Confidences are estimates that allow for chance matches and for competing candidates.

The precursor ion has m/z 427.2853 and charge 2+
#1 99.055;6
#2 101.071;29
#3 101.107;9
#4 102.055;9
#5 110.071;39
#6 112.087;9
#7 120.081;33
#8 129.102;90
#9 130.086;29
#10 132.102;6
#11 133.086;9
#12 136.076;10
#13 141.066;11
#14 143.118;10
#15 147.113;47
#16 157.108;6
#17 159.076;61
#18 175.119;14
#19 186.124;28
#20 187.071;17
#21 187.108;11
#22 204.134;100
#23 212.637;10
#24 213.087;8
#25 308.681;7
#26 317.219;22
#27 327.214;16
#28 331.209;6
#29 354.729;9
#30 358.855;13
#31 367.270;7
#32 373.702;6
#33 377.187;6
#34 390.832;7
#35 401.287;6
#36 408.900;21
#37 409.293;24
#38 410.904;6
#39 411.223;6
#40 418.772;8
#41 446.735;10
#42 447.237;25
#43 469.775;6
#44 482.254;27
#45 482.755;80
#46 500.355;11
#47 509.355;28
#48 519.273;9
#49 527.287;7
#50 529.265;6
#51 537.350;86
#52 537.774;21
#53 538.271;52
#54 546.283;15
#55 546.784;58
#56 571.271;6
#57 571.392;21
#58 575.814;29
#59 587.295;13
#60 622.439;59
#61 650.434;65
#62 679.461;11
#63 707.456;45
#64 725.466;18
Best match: RLGPLLGK, probability 0.99
Theoretical neutral mass: 852.5545 Da | Error: +1.8 ppm | Bonds covered: 5 of 7 | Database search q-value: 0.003 | Source protein: Serine/threonine-protein kinase pim-2 (PIM2, Q9P1W9) | Location: 33-40 | Neutral mass: 852.556 Da
Peaks accounted for:
| m/z | ion |
|---|---|
| 101.107 | K immonium |
| 112.087 | R-NH3 immonium |
| 129.102 | y1-H2O |
| 130.086 | y1-NH3 |
| 147.113 | y1 |
| 186.124 | y2-H2O |
| 187.108 | y2-NH3 |
| 204.134 | y2 |
| 212.637 | b4++ |
| 317.219 | y3 |
| 327.214 | b3 |
| 418.772 | precursor-NH3++ |
| 509.355 | a5 |
| 537.350 | b5 |
| 622.439 | a6 |
| 650.434 | b6 |
| 679.461 | a7 |
| 707.456 | b7 |

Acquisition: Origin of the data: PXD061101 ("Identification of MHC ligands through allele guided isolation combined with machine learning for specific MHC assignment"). Sample origin: Homo sapiens. Experimental condition: strain: LP-1; material: cell line MHC class I immunopeptides; extract: sequential acetonitrile elution (mix). Was there a digestion step? No, the peptides were measured without protease treatment. Acquisition: HCD on Q Exactive.